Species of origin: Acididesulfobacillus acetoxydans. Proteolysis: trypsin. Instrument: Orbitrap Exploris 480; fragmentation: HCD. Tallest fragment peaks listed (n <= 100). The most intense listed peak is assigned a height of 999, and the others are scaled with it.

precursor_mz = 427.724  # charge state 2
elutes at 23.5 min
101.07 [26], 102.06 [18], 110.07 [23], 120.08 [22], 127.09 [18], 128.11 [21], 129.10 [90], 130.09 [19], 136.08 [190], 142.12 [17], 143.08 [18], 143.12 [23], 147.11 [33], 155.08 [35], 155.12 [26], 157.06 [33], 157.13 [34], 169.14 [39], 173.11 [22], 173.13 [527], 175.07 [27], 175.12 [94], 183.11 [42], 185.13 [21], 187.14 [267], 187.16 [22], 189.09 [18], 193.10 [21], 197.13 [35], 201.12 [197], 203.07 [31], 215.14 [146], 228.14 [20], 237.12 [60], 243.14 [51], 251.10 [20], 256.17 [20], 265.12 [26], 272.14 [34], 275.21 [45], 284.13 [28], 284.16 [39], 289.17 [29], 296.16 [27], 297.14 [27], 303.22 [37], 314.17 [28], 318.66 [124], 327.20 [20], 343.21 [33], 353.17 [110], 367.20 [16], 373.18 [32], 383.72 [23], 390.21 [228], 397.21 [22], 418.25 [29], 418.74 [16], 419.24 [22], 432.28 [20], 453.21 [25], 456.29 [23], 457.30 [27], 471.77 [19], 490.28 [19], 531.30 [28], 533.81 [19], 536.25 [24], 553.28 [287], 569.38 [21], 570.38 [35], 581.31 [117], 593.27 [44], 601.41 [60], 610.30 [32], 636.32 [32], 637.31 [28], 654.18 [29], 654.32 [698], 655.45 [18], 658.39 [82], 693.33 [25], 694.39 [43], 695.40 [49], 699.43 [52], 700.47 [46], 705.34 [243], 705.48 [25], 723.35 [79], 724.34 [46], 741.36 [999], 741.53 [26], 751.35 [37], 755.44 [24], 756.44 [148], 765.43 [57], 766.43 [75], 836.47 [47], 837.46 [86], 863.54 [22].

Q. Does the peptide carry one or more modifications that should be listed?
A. Modifications to report: none.

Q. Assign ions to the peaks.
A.
175.12 y_1
289.17 y_2
390.21 y_3
553.28 y_4
654.32 y_5
741.36 y_6
201.12 b_2
272.14 y_2-NH3
373.18 y_3-NH3
536.25 y_4-NH3
636.32 y_5-H2O
318.66 y_5-H2O^2
723.35 y_6-H2O
183.11 b_2-H2O
284.16 b_3-H2O
173.13 a_2
189.09 internal ST
237.12 internal TY-CO
265.12 internal TY
136.08 Y immonium

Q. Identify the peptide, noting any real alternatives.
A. ISTYTNR 99%